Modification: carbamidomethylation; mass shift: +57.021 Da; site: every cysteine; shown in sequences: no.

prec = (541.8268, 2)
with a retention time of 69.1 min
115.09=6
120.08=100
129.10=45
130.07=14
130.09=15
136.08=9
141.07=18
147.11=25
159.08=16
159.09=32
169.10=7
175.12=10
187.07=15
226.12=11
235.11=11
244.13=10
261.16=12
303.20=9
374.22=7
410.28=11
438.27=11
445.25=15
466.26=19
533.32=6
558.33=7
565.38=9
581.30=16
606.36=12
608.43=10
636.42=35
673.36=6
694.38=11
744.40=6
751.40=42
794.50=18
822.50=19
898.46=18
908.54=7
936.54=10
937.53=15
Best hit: RPIVVAWNK (prob. 99%)
Calculated monoisotopic mass: 1081.6396 Da
Matched intensity: 38%
Cleavages seen: 4 of 8
Observed mass: 1081.639 Da
What each peak is: 129.10 (y1-H2O) | 130.09 (y1-NH3) | 147.11 (y1) | 159.09 (W immonium) | 244.13 (y2-NH3) | 261.16 (y2) | 533.32 (p-NH3²⁺) | 565.38 (b5) | 608.43 (a6) | 636.42 (b6) | 794.50 (a7) | 822.50 (b7) | 908.54 (a8) | 936.54 (b8)

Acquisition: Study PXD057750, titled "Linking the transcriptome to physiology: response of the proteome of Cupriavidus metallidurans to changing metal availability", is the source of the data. The biological source of the sample is Cupriavidus metallidurans CH34. Cleaved with trypsin. Which instrument and fragmentation? Orbitrap Exploris 480 and HCD.